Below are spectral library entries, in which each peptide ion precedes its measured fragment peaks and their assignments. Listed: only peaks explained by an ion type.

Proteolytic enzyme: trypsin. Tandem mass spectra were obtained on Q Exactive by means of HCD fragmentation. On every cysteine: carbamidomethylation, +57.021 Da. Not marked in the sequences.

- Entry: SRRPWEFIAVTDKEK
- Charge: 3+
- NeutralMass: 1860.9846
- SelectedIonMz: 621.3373
#ProductMz;Abundance;label
129.102;586;y1-H2O
130.086;197;y1-NH3
147.113;290;y1
201.123;38;internal VT
244.129;56;internal DK
258.145;272;y2-H2O
276.155;228;y2
345.176;51;internal TDK
386.239;33;y3-H2O
404.250;161;y3
406.712;131;b6++
471.733;39;b7-NH3++
480.245;70;b7++
536.788;93;b8++
563.302;36;b9-H2O++
563.795;34;b9-NH3++
572.307;274;b9++
615.332;218;p-H2O+++
615.665;327;p-NH3+++
663.359;49;b11-H2O++
663.859;54;b11-H2O++ iso1
672.365;122;b11++
719.393;36;y6
720.872;47;b12-H2O++
721.372;52;b12-H2O++ iso1
729.878;953;b12++
730.379;999;b12++ iso1
790.429;94;y7
793.926;282;b13++
794.427;343;b13++ iso1
849.441;69;b14-H2O++
849.941;108;b14-NH3++
858.446;129;b14++
858.948;182;b14++ iso1
942.459;101;b7-NH3
1126.580;48;b9-NH3
Probability correct: 0.99

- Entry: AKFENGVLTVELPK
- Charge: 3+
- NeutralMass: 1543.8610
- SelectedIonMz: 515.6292
#ProductMz;Abundance;label
120.081;136;immonium F
129.102;460;y1-H2O
130.086;60;y1-NH3
147.113;127;y1
173.129;238;internal TV-CO
183.113;39;b2-NH3
183.149;85;internal LP-CO
187.144;99;internal LT-CO
197.128;65;internal LT-H2O
200.139;114;b2
201.123;158;internal TV
211.144;45;internal LP
215.139;118;internal LT
226.155;152;y2-H2O
229.118;109;internal VE
244.165;999;y2
249.123;52;internal FE-CO
277.118;90;internal FE
324.161;37;b6++
330.165;233;internal TVE
357.249;187;y3
443.251;201;internal LTVE
448.182;87;internal FENG
468.282;55;y4-H2O
486.292;240;y4
585.360;296;y5
629.304;75;b6-H2O
630.287;184;b6-NH3
647.314;220;b6
686.408;518;y6
718.389;54;a7
729.355;142;b7-NH3
746.384;126;b7
781.481;64;y7-H2O
799.492;351;y7
Probability correct: 0.99

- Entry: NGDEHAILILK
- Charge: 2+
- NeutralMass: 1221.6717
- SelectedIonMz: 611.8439
#ProductMz;Abundance;label
86.097;999;immonium L/I
87.056;57;a1
88.040;63;immonium D
102.055;34;immonium E
110.071;226;immonium H
129.102;540;y1-H2O
130.086;449;y1-NH3
144.077;52;a2
147.113;817;y1
172.071;214;b2
199.180;57;internal IL-CO
209.103;45;internal HA
227.175;78;internal IL
242.186;80;y2-H2O
249.098;30;internal EH-H2O
260.196;577;y2
267.109;71;internal EH
270.071;49;b3-NH3
287.098;115;b3
298.212;84;internal AIL
338.146;42;internal EHA
340.258;38;internal ILI
373.280;85;y3
404.275;102;y7++
411.295;33;internal AILI
435.272;66;internal HAIL
459.790;71;y8-H2O++
468.797;36;y8++
486.365;101;y4
525.204;63;a5
526.310;58;y9++
536.172;37;b5-NH3
553.199;107;b5
554.822;101;y10++
596.240;43;a6
599.448;78;y5
603.330;121;p-NH3++
607.208;68;b6-NH3
624.237;257;b6
670.486;168;y6
709.323;52;a7
720.292;95;b7-NH3
737.319;335;b7
807.543;123;y7
822.406;34;a8
833.376;110;b8-NH3
850.404;439;b8
936.583;47;y8
946.462;48;b9-NH3
963.488;159;b9
Probability correct: 0.99

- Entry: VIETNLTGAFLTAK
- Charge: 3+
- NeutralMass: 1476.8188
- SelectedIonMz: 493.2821
#ProductMz;Abundance;label
102.055;93;immonium E
120.081;999;immonium F
129.066;55;internal GA
129.102;262;y1-H2O
130.086;133;y1-NH3
147.113;300;y1
159.076;69;internal TG
185.165;649;a2
187.144;55;internal LT-CO
197.128;119;internal LT-H2O
200.139;170;y2-H2O
201.123;47;y2-NH3
203.102;66;internal ET-CO
213.087;92;internal ET-H2O
213.160;322;b2
215.139;241;internal LT
216.098;76;internal TN
218.150;133;y2
219.113;46;internal AF
228.134;77;internal NL
230.113;68;internal TGA
231.098;56;internal ET
243.134;74;internal IE
276.134;115;internal GAF
319.197;292;y3
327.130;139;internal ETN-H2O
329.182;60;internal TNL
342.202;88;b3
345.140;90;internal ETN
425.239;48;b4-H2O
432.282;141;y4
458.224;59;internal IETN
539.281;104;b5-H2O
557.293;87;b5
579.350;147;y5
650.384;83;y6
670.377;57;b6
707.408;477;y7
808.455;174;y8
Probability correct: 0.99